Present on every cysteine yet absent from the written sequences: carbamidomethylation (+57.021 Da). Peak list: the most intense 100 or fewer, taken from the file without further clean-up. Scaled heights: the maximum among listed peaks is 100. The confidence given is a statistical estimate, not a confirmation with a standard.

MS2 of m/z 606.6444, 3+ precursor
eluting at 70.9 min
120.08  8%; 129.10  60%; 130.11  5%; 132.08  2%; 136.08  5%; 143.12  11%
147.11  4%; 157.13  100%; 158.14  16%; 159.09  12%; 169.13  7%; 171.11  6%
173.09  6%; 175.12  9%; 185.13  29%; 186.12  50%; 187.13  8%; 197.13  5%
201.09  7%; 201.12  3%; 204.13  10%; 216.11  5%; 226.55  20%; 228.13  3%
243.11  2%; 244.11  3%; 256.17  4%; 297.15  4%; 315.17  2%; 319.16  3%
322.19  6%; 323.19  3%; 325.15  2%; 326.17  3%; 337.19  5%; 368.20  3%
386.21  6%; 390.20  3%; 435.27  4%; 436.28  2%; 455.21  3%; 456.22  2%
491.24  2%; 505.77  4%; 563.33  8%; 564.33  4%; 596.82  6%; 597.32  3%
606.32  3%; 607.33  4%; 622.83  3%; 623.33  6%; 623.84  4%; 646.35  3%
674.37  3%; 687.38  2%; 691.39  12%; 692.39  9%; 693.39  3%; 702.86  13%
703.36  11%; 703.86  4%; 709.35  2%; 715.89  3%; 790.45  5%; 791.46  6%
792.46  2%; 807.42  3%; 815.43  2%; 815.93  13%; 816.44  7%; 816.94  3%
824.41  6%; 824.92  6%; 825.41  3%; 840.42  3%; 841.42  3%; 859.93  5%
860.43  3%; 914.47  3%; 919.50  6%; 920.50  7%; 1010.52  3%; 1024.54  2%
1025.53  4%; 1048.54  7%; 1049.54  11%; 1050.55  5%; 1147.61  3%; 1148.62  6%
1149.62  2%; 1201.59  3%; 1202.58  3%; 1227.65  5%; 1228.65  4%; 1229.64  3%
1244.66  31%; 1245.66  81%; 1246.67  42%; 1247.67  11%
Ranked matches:
1) VAGWPDDRIVFATADGK (highly likely)
PTMs: none | Intensity explained: 28% | Protein match: Glycoside hydrolase family 13 (Ferpe_1722, H9UE35) | Position in protein: 539-555 | Neutral mass: 1816.911 Da | Order not fixed by the main ion series: P5-D6, D7-V10, F11-A12
Matched peaks: 120.08 is immonium F | 129.10 is y1-H2O | 130.11 is y1-H2O isotope | 143.12 is a2 | 147.11 is y1 | 159.09 is immonium W | 171.11 is b2 | 186.12 is y2-H2O | 187.13 is y2-H2O isotope | 204.13 is y2 | 228.13 is b3 | 319.16 is y3 | 390.20 is y4 | 491.24 is y5 | 596.82 is y11(2+) | 702.86 is y13(2+) | 703.36 is y13(2+) isotope | 703.86 is y13(2+) 2nd isotope | 709.35 is y7 | 824.41 is y15(2+) | 824.92 is y15(2+) isotope | 825.41 is y15(2+) 2nd isotope | 859.93 is y16(2+) | 860.43 is y16(2+) isotope
Further peaks fit a co-eluting peptide: AIAEGKPVEEVQQLFR, charge 3, m/z 605.33; its peaks: 175.12 is y1 | 185.13 is b2 | 256.17 is b3 | 322.19 is y2 | 435.27 is y3 | 563.33 is y4 | 691.39 is y5 | 790.45 is y6 | 919.50 is y7 | 1048.54 is y8 | 1147.61 is y9 | 1244.66 is y10

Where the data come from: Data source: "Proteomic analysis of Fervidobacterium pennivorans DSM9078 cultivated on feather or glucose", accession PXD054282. This one is from Fervidobacterium pennivorans DSM 9078. Sample details: strain: DSM 9078; genome: CP003260. The protein sample was treated with trypsin for digestion. Source instrument: Orbitrap Exploris 480.